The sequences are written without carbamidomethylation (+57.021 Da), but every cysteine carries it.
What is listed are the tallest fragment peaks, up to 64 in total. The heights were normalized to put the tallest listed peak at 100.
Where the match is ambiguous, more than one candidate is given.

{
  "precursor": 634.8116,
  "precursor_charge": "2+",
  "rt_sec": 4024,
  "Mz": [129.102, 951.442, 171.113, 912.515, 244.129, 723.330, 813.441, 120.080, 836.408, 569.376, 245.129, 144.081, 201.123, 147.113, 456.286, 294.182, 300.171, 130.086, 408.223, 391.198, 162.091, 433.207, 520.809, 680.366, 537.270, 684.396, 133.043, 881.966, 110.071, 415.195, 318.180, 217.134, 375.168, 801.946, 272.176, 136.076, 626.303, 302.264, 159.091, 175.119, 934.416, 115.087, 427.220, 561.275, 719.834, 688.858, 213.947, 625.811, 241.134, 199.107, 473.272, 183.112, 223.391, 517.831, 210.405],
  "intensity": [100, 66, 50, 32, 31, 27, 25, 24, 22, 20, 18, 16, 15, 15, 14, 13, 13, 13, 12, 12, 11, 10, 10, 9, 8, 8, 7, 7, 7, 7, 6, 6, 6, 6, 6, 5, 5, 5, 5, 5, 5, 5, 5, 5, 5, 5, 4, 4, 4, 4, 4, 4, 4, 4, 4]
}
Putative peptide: (ac)-FKDLGEENFK
P(correct): 0.50
Runners-up: FK(ac)DLGEENFK (0.40)
Too few site-determining ions to place the modification firmly.
Protein match: Albumin (ALB, P02768) | Protein positions: 35-44
Peaks accounted for under the best match:
129.102,y1-H2O
951.442,y8
723.330,y6
120.080,Imm-F
836.408,y7
147.113,y1
294.182,y2
300.171,b2-H2O
130.086,y1-NH3
408.223,y3
391.198,y3-NH3
162.091,a1
433.207,b3
537.270,y4
415.195,b3-H2O
318.180,b2
626.303,prec-NH3++
934.416,y8-NH3
625.811,prec-H2O++

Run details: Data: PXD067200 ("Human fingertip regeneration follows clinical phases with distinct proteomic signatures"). Sample: Homo sapiens. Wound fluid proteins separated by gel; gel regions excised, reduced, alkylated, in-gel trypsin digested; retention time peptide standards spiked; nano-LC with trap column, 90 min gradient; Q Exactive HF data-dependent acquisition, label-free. Recorded for this sample: material: wound fluid; clinical group: fingertip amputation wound; treatment: silicone finger cap. The protease used was trypsin. The instrument was Q Exactive HF.